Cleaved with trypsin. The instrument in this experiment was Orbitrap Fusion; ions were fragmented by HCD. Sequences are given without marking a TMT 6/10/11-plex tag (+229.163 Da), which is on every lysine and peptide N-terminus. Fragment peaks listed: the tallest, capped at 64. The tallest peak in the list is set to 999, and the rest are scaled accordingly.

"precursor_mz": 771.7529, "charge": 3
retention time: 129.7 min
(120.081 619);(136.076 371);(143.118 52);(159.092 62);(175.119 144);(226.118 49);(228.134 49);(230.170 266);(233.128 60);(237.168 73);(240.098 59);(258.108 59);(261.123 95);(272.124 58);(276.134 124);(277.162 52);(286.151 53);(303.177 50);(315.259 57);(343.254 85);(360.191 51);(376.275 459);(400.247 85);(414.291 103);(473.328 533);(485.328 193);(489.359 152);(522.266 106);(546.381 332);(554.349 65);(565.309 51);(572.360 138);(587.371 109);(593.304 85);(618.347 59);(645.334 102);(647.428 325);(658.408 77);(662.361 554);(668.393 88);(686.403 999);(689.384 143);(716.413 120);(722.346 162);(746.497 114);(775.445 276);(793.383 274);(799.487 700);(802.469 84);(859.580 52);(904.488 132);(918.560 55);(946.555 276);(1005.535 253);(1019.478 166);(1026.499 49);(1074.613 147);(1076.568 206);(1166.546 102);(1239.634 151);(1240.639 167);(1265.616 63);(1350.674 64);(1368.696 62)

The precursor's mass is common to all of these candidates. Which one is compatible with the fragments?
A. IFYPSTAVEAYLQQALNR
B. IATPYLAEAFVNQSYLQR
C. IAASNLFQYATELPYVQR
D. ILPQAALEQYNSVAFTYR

Answer C: IAASNLFQYATELPYVQR.

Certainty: near certain, 99%
Peak identities:
686.40: b5
799.49: b6
120.08: imm. F
662.36: y5
136.08: imm. Y
775.45: y6
946.56: b7
230.17: whole tag
1005.54: y8
1076.57: y9
485.33: b3
1240.64: y10 13C
1239.63: y10
1074.61: b8
175.12: y1
572.36: b4
904.49: y7
276.13: int(FQ)
414.29: b2
645.33: y5-NH3
261.12: int(PY)
668.39: b5-H2O
343.25: b1
658.41: a5
554.35: b4-H2O
1350.67: y11-NH3
233.13: int(PY-CO)
315.26: a1
918.56: a7
286.15: y2-NH3
565.31: y4
360.19: int(PYV)
303.18: y2
228.13: int(NL)